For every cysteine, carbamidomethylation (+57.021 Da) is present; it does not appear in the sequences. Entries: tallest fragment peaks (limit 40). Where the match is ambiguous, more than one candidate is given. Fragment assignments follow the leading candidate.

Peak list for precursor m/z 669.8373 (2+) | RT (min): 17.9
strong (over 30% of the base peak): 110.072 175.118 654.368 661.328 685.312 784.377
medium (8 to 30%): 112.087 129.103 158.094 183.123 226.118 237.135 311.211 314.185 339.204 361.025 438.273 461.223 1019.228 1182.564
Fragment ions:
mz,ion
175.118,y1 +R
654.368,y6
1182.564,y11
685.312,b6
784.377,b7 +V
461.223,b8 2+ +H
158.094,y1-NH3
661.328,prec-NH3 2+
237.135,int. VH
110.072,immonium H
112.087,immonium R-NH3
Leading candidate: RANPMDVHVGSR
Confidence: very likely, 90%
Formula: C54H91N21O17S | Precursor error: -1.6 ppm | Explained intensity: 77% | Bonds covered: 5 of 11 | Observed mass: 1337.660 Da | Residues whose order the peaks leave open: A2-D6, V9-S11

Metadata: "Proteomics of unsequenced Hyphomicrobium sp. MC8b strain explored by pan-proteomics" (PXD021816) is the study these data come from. The material is from Hyphomicrobium sp. MC8b. The sample: strain: MC8b; material: cells; medium: mineral minimal medium; time: exponential phase; genome: PRJEB40967. Proteins were digested with trypsin. MS used: Q Exactive HF.